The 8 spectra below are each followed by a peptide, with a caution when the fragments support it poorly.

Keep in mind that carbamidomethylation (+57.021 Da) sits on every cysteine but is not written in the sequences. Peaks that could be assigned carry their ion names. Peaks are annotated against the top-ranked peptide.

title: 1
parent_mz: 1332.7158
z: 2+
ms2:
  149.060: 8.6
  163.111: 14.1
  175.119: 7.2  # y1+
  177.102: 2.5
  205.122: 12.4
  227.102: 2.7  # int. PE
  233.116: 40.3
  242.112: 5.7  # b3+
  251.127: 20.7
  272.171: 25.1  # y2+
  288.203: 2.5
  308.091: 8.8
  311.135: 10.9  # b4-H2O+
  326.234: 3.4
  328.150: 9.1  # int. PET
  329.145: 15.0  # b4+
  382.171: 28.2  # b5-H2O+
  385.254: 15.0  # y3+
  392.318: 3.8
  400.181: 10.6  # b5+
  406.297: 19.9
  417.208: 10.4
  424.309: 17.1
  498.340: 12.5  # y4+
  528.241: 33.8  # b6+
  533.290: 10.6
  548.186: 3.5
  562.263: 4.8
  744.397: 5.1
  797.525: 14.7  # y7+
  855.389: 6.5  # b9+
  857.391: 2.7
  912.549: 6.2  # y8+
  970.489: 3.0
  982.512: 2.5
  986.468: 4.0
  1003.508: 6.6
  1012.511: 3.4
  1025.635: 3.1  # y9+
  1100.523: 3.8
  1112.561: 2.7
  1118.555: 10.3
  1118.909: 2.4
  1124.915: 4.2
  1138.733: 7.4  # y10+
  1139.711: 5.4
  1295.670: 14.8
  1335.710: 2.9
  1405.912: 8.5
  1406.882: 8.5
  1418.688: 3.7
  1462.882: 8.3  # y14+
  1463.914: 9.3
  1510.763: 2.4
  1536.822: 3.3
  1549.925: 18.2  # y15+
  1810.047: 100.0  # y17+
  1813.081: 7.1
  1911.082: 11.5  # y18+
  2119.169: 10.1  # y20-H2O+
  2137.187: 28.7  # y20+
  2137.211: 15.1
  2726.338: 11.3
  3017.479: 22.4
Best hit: [+26.0157]-TGGSAQPETPYSGPGLLIDSLVLLPR, probability 0.90
Intensity explained: 53%
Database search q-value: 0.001
Species: Homo sapiens

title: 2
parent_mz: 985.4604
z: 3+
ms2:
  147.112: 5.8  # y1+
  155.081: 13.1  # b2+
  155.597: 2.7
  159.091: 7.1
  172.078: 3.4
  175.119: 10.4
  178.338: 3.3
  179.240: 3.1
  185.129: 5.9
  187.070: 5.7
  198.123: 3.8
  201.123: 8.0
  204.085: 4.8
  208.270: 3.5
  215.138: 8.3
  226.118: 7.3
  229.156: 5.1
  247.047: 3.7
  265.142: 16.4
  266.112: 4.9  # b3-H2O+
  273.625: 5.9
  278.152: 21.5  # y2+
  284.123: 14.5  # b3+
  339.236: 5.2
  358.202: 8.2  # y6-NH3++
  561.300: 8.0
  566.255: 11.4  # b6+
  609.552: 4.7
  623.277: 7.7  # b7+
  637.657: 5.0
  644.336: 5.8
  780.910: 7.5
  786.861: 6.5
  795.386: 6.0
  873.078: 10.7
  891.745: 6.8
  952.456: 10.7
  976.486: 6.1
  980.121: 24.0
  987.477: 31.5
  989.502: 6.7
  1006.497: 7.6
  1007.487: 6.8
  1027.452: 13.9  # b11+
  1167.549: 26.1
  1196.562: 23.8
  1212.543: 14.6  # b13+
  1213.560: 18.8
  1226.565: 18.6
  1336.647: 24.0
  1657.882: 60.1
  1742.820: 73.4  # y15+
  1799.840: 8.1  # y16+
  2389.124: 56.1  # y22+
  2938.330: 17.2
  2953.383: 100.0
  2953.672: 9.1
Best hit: GPEGPQGPP[+15.9949]GHQGPP[+15.9949]GPDECEILDIIMK, probability 0.30

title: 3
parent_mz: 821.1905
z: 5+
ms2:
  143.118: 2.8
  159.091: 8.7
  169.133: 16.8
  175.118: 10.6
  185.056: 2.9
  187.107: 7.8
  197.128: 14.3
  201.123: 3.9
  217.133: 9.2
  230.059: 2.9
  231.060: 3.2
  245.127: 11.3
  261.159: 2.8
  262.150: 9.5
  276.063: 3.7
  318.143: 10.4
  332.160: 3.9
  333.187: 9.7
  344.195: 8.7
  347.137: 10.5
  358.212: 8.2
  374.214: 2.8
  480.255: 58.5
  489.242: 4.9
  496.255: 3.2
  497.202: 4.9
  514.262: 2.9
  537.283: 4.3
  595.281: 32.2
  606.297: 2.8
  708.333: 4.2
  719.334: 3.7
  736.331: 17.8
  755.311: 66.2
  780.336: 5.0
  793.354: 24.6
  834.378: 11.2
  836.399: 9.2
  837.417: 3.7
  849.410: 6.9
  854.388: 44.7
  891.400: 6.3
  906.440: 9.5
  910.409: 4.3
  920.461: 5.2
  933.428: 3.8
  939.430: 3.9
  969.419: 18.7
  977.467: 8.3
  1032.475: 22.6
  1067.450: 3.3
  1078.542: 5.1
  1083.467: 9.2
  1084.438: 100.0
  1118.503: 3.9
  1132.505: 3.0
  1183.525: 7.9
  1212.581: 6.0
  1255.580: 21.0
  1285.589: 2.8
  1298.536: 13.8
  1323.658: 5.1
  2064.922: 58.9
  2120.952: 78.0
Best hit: none found

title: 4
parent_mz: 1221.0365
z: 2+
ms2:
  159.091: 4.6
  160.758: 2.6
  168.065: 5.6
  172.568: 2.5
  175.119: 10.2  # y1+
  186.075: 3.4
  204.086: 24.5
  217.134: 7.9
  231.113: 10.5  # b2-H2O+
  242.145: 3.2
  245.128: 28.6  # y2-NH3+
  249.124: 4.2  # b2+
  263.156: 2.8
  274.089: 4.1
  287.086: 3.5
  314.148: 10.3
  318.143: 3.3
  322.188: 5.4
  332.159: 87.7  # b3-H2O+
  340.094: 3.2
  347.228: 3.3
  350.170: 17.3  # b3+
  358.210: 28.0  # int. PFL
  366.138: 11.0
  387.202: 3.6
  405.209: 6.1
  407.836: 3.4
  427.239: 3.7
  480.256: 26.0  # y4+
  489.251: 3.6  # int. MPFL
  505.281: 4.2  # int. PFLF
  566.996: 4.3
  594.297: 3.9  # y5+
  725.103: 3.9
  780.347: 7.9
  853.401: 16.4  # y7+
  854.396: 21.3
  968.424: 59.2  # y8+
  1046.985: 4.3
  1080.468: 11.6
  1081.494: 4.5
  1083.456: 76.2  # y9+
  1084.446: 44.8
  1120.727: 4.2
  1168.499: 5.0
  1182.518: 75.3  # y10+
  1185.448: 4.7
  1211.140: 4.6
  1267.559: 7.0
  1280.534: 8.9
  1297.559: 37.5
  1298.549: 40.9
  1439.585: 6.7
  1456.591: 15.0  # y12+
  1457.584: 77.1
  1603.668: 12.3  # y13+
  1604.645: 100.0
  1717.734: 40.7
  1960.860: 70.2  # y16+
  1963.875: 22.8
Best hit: FTTMPFLFCNVN[+0.9840]DVCNFASR, probability 0.99
Intensity explained: 49%
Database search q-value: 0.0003
Species: Homo sapiens

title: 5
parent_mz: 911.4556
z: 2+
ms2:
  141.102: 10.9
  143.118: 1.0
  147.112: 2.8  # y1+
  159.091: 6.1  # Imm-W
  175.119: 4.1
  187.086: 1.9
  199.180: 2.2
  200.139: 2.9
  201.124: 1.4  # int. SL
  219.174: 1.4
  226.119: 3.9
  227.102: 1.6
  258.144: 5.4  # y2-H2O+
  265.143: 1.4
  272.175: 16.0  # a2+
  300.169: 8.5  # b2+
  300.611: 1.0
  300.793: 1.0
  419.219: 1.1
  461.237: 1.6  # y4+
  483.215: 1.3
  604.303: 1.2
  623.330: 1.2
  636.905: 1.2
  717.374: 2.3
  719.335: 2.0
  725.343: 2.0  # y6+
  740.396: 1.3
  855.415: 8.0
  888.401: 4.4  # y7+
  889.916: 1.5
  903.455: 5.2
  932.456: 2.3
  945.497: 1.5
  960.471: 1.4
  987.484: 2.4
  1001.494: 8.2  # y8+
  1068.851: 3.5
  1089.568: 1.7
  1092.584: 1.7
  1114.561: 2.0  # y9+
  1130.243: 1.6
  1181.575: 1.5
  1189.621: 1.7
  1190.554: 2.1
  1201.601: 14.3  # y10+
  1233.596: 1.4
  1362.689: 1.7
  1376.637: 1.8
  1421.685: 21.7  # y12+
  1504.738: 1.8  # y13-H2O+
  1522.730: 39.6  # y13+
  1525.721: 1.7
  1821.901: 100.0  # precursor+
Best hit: LWTGYSLLYLEGQEK + a sodium ion in place of a proton (+21.982 Da) (site open), probability 0.90
Species: Homo sapiens

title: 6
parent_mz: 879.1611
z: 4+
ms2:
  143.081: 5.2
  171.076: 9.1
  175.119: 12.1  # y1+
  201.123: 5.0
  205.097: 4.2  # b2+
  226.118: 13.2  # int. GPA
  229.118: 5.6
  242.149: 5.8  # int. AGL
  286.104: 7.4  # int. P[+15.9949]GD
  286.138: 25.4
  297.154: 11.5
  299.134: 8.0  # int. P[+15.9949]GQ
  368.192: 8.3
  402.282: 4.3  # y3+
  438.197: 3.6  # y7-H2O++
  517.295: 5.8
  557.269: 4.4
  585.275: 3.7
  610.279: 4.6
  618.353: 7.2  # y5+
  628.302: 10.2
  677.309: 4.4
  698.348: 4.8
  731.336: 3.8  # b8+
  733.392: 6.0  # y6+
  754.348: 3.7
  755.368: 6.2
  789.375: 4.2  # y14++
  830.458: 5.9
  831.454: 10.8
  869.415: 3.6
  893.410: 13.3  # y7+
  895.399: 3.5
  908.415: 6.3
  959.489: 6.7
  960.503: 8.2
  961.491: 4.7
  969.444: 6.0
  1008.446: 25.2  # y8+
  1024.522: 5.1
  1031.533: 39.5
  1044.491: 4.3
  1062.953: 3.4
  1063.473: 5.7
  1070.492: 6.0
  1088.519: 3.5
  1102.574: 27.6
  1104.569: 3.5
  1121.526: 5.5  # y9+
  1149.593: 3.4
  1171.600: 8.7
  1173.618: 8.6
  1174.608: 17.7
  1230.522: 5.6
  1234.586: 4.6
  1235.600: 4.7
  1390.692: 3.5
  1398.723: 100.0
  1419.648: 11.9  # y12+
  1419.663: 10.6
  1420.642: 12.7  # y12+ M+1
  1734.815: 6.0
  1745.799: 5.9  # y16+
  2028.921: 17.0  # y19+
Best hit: GFP[+15.9949]GDAGLP[+15.9949]GPP[+15.9949]GFLGP[+15.9949]P[+15.9949]GPAGTP[+15.9949]GQIDCDTDVKR, probability 0.15 / GFP[+15.9949]GDAGLP[+15.9949]GP[+15.9949]P[+15.9949]GFLGPP[+15.9949]GPAGTP[+15.9949]GQIDCDTDVKR, probability 0.10 / GFP[+15.9949]GDAGLP[+15.9949]GPP[+15.9949]GFLGPP[+15.9949]GP[+15.9949]AGTP[+15.9949]GQIDCDTDVKR, probability 0.10

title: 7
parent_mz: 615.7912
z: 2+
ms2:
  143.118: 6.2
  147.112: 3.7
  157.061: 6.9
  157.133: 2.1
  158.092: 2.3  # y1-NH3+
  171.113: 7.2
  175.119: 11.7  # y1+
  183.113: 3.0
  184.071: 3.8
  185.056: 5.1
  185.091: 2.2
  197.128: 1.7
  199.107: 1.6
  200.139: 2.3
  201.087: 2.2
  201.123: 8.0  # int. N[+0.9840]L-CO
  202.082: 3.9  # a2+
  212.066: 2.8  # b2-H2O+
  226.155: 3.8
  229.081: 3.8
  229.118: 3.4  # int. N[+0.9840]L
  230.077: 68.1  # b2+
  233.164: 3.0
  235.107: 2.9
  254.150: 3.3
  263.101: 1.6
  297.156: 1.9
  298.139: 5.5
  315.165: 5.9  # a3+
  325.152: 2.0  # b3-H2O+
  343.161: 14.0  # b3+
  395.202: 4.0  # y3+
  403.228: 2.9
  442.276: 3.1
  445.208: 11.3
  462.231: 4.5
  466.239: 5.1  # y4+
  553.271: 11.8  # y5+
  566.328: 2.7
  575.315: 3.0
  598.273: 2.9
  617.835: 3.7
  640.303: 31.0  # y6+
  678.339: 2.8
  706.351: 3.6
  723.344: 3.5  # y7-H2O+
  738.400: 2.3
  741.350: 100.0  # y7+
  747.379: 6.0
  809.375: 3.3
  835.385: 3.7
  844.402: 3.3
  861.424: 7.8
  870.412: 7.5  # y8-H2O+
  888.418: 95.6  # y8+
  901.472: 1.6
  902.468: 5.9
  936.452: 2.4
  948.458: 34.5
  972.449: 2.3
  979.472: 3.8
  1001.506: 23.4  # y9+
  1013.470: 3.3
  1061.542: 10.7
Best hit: NN[+0.9840]LFTSSAGYR, probability 0.55 / N[+0.9840]NLFTSSAGYR, probability 0.40
Species: Homo sapiens

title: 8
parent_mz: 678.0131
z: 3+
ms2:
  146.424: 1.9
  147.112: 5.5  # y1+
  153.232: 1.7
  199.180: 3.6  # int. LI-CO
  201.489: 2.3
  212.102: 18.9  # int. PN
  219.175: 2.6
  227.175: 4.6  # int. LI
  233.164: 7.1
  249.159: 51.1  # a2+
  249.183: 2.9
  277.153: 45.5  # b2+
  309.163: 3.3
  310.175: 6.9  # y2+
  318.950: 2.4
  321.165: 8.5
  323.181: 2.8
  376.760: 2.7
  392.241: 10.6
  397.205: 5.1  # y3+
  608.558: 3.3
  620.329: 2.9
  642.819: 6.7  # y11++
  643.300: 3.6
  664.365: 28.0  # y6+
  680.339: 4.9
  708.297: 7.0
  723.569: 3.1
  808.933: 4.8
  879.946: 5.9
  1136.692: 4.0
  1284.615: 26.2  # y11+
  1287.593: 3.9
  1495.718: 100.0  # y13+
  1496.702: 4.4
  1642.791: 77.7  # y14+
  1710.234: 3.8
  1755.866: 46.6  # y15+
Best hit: YLIFPNPVCLEPGISYK with a sodium ion in place of a proton (+21.982 Da) (unlocalised), probability 0.90
Species: Homo sapiens

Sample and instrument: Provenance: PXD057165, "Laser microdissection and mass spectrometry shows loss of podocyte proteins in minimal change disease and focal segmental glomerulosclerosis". Origin (species): Homo sapiens. enzyme=trypsin. The instrument in this experiment was Q Exactive.